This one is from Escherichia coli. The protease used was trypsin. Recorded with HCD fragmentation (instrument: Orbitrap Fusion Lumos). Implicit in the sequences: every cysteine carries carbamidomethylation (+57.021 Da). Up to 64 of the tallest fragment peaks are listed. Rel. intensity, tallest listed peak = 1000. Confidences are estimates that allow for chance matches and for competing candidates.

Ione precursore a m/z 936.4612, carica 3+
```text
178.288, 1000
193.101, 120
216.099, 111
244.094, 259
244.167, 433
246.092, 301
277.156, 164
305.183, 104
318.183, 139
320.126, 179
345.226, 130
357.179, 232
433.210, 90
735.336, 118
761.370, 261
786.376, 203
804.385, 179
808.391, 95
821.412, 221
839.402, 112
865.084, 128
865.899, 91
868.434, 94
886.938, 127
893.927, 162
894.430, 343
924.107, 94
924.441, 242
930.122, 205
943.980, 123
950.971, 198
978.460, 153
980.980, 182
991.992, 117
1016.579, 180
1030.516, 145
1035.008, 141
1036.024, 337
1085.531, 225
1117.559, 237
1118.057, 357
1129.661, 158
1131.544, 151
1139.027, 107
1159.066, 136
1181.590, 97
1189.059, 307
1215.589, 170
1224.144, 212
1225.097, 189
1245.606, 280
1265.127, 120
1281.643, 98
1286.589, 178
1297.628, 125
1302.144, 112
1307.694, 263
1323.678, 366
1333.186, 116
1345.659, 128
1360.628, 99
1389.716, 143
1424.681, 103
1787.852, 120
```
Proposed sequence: TLFEFTSGVNVTESPIIYRDESM[+15.9949]R 0.60
Precursor neutral mass: 2806.362 Da
Labelled peaks: 1035.008: y18^2; 1085.531: y19^2; 1159.066: y20^2; 865.084: y22^3; 808.391: b7-H2O